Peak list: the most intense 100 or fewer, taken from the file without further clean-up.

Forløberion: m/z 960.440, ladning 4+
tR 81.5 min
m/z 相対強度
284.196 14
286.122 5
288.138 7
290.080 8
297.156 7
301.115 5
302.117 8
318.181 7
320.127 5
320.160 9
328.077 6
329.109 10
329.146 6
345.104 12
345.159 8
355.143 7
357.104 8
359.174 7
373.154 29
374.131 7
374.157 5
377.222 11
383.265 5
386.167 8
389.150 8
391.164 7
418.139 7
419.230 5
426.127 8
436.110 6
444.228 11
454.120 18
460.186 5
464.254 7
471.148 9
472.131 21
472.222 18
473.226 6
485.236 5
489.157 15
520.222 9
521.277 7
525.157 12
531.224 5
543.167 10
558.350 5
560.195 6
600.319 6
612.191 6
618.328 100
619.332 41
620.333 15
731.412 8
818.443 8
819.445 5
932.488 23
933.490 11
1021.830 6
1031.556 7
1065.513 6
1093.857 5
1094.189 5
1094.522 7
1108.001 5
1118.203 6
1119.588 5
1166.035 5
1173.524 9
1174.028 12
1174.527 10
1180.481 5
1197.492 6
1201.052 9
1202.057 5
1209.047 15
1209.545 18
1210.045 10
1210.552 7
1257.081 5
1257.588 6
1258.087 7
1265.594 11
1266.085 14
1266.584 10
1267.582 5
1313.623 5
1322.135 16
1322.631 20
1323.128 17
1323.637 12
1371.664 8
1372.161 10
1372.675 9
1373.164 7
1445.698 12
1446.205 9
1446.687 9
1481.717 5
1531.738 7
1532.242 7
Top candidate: GSDNDASMTAFVLIAMQEASLLC[+57.0215]EQSVNSLPGSMVK + a calcium ion in place of two protons (+37.947 Da) (site open)
Confidence: 90%
Other candidates: -
Assigned peaks:
| m/z | ion |
|---|---|
| 377.222 | y3 |
| 464.254 | y4 |
| 521.277 | y5 |
| 618.328 | y6 |
| 731.412 | y7 |
| 818.443 | y8 |
| 932.488 | y9 |
| 1031.556 | y10 |
| 1108.001 | y20^2 |
| 1173.524 | y21^2 |
| 1209.047 | y22^2 |
| 1265.594 | y23^2 |
| 1322.135 | y24^2 |
| 1371.664 | y25^2 |
| 374.131 | b4 |
| 489.157 | b5 |
| 560.195 | b6 |
| 600.319 | y6-H2O |
| 1257.081 | y23-NH3^2 |
| 1313.623 | y24-NH3^2 |
| 357.104 | b4-NH3 |
| 471.148 | b5-H2O |
| 472.131 | b5-NH3 |
| 543.167 | b6-NH3 |
| 301.115 | internal NDA |
| 302.117 | internal SMT-H2O |
| 318.181 | internal AFV |
| 320.127 | internal SMT |
| 320.160 | internal TAF |
| 329.146 | internal QEA |
| 345.104 | internal DND |
| 373.154 | internal PGSM |
| 389.150 | internal MQE |
| 391.164 | internal ASMT |
| 419.230 | internal TAFV |
| 444.228 | internal IAMQ |
| 460.186 | internal AMQE |
| 472.222 | internal PGSMV |
| 374.157 | internal PGSM iso1 |
| 473.226 | internal PGSMV iso1 |
| 619.332 | y6 iso1 |
| 620.333 | y6 iso2 |
| 819.445 | y8 iso1 |
| 933.490 | y9 iso1 |
| 1174.028 | y21^2 iso1 |
| 1174.527 | y21^2 iso2 |
| 1209.545 | y22^2 iso1 |
| 1210.045 | y22^2 iso2 |
| 1210.552 | y22^2 iso3 |
| 1257.588 | y23-NH3^2 iso1 |
| 1258.087 | y23-NH3^2 iso2 |
| 1266.085 | y23^2 iso1 |
| 1266.584 | y23^2 iso2 |
| 1322.631 | y24^2 iso1 |
| 1323.128 | y24^2 iso2 |
| 1323.637 | y24^2 iso3 |
| 1372.161 | y25^2 iso1 |
| 1372.675 | y25^2 iso2 |

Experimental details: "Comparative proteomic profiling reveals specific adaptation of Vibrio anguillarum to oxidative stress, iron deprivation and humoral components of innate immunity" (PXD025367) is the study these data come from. The sample: organism: Vibrio anguillarum. Proteins were subjected to digestion with trypsin. Acquired on Q Exactive with HCD.